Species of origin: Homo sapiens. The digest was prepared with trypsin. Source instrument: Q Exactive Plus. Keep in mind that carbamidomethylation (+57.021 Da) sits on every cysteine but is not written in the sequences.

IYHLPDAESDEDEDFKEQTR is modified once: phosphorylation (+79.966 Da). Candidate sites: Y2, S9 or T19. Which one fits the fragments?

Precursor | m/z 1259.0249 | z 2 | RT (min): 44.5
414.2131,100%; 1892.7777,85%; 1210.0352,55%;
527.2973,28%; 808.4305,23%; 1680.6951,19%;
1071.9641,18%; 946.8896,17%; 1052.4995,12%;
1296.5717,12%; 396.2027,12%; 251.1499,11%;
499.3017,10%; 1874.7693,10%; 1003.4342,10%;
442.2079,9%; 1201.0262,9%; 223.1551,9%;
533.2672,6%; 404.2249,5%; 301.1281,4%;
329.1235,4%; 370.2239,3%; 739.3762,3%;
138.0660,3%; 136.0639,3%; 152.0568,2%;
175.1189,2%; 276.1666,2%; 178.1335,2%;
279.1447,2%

Modified at S9: IYHLPDAES[Phospho]DEDEDFKEQTR. Fits S9, not Y2: b3 at 414.2131, b4 at 527.2973 and b6 at 739.3762. The evidence from y6 at 808.4305, y8 at 1052.4995 and y10 at 1296.5717 fits S9 and not T19.

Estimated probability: 99%
Peak labels:
ion	m/z
y1	175.1189
internal HL-CO	223.1551
internal HL	251.1499
y2	276.1666
internal YH	301.1281
b3-H2O	396.2027
y3	404.2249
b3	414.2131
a4	499.3017
b4	527.2973
y4	533.2672
b6	739.3762
y6	808.4305
y16-H3PO4++	946.8896
y17-H3PO4++	1003.4342
y8	1052.4995
y18-H3PO4++	1071.9641
prec-H3PO4++	1210.0352
y10	1296.5717
y14-H3PO4	1680.6951
y16-H3PO4	1892.7777